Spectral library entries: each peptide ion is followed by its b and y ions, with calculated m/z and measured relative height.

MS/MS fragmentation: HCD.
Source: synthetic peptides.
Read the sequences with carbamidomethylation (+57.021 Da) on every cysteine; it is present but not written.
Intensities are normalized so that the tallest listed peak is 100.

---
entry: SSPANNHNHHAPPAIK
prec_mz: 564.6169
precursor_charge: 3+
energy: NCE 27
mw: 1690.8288
masses: [147.113, 175.071, 367.221, 525.340, 548.737, 561.302, 584.256, 596.377, 618.323, 675.345, 710.863, 716.827, 733.436, 759.390, 773.369]
heights: [5, 16, 8, 14, 3, 3, 3, 8, 5, 16, 19, 8, 3, 100, 8]
label: ["y1", "b2", "y7++", "y5", "b10++", "y10++", "b11++", "y6", "y11++", "y12++", "y13++", "b14++", "y7", "y14++", "b15++"]

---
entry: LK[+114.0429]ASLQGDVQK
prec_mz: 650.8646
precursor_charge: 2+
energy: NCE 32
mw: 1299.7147
masses: [147.113, 275.171, 356.229, 374.240, 427.266, 489.267, 546.288, 594.323, 627.382, 674.347, 755.441, 787.431, 874.463, 927.489, 945.500, 1026.558, 1187.638]
heights: [16, 9, 12, 12, 11, 3, 22, 18, 4, 11, 3, 14, 43, 9, 100, 3, 3]
label: ["y1", "y2", "b2", "y3", "b3", "y4", "y5", "y10++", "b5", "y6", "b6", "y7", "y8", "b8", "y9", "b9", "y10"]

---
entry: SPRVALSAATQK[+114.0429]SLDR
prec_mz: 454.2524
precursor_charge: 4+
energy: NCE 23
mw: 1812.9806
masses: [175.119, 185.092, 220.634, 256.153, 290.146, 312.695, 344.853, 356.211, 366.704, 368.532, 391.730, 397.542, 403.230, 427.248, 430.733, 435.237, 440.262, 442.249, 477.772, 481.257, 490.262, 511.299, 516.775, 541.801, 543.973, 552.294, 576.323, 595.810, 624.383, 652.352, 711.415, 732.400, 782.452, 853.489, 860.458, 961.506, 1032.543]
heights: [6, 2, 2, 17, 8, 16, 1, 11, 8, 2, 7, 13, 10, 5, 9, 8, 7, 5, 2, 35, 39, 76, 62, 2, 4, 43, 7, 100, 40, 11, 13, 13, 8, 2, 7, 5, 2]
label: ["y1", "b2", "b4++", "b5++", "y2", "b6++", "y8+++", "b7++", "y5++", "y9+++", "b8++", "y10+++", "y3", "b9++", "y6++", "y11+++", "b4", "b12+++", "b10++", "y7++", "y4", "b5", "y8++", "b11++", "y14+++", "y9++", "y15+++", "y10++", "b6", "y11++", "b7", "y5", "b8", "b9", "y6", "y7", "y8"]